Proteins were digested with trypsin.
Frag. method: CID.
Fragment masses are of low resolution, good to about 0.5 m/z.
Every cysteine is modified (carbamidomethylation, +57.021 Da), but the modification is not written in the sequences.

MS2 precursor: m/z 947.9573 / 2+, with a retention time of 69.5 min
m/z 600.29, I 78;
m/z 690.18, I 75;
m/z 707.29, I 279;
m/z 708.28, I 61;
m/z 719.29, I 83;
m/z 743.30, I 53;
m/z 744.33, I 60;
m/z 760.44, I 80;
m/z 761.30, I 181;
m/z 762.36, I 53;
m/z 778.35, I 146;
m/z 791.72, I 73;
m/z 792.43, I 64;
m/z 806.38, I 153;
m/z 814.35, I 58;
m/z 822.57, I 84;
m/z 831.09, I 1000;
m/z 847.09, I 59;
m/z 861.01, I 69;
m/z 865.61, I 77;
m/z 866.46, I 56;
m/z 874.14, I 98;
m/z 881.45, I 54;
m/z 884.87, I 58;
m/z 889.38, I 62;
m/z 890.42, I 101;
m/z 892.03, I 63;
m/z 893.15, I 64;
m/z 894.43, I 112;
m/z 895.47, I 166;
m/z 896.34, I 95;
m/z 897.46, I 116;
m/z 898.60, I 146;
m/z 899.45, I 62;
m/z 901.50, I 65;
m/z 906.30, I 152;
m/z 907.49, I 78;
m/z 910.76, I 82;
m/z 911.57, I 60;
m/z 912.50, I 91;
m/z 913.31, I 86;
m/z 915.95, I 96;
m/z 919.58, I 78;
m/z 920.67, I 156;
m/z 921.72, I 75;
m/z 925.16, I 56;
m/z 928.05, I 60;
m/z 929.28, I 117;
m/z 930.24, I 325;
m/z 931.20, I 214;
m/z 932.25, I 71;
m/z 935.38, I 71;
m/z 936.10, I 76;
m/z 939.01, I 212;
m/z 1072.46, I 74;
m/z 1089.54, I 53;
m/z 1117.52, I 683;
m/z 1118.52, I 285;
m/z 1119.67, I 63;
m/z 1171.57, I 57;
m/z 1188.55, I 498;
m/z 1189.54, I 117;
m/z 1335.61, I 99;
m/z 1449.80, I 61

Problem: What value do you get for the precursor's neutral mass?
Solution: The neutral mass is 1893.900 Da, from (m/z − 1.00728) × 2.

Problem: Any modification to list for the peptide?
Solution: No, there is none to report.

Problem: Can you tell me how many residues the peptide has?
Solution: 17 residues long.

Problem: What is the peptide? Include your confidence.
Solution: FSPNNFAPTIVSGSWDR
Estimated confidence: 0.99
Close rivals: none close

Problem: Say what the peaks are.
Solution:
831.09 → y15 2+
1117.52 → y10
1188.55 → y11
1118.52 → y10 isotope
707.29 → y6 or b6
939.01 → parent-H2O 2+
761.30 → b7-NH3
806.38 → y7
778.35 → b7
1189.54 → y11 isotope
1335.61 → y12
760.44 → b7-H2O
919.58 → y8
1072.46 → b10-NH3
901.50 → y8-H2O
1449.80 → y13
1089.54 → b10
762.36 → b7-NH3 isotope

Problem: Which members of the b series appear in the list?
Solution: b7 and b10.

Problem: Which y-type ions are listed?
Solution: y7, y8, y10, y11, y12, y13 and y15.

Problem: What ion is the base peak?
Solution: m/z 831.09 is y15 2+: the last 15 residues (PNNFAPTIVSGSWDR), charge 2+.

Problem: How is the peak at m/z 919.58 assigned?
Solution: m/z 919.58 is due to y8, that is, the last 8 residues (IVSGSWDR), charge 1+.